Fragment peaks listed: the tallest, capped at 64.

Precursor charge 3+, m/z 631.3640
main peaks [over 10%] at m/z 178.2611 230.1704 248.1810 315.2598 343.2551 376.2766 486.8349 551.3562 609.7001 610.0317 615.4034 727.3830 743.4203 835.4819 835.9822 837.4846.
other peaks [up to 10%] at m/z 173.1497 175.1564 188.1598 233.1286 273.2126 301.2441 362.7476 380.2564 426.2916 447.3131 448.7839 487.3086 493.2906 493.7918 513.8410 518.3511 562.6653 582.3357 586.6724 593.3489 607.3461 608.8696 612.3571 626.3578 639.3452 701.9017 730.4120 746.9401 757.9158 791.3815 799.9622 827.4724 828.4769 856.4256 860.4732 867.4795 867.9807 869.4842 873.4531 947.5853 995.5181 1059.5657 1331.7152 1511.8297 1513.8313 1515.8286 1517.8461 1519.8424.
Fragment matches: 376.2766 -> y1 +K(tmt); 447.3131 -> y2 +A; 518.3511 -> y3 +A; 615.4034 -> y4 +P; 486.8349 -> y5^2 +K(tmt); 551.3562 -> y6^2 +E; 608.8696 -> y7^2 +D; 701.9017 -> y9^2 +GE; 343.2551 -> b1 +(tmt)-L; 791.3815 -> b5; 639.3452 -> b7^2 +EK(tmt); 426.2916 -> b2-64; 612.3571 -> b4-64; 727.3830 -> b5-64; 856.4256 -> b6-64; 315.2598 -> a1; 610.0317 -> precursor-64^3; 230.1704 -> whole tag
Rank 1: (tmt)-LM(ox)GEDEK(tmt)PAAK(tmt) [0.99]
Calculated mass: 1891.0693 Da | Mass error: +0.4 ppm | Explained intensity: 52% | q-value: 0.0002 | Observed mass: 1891.070 Da

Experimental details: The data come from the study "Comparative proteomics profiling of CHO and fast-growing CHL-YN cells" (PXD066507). Organism: Cricetulus griseus. Sample details: tmt channels: CHO-K1-IgG cells, CHL-YN-IgG cells, lung tissue (triplicates); fraction: 12. Peptides were generated by digestion with trypsin. Precursors were fragmented using HCD; instrument: Orbitrap Fusion Lumos.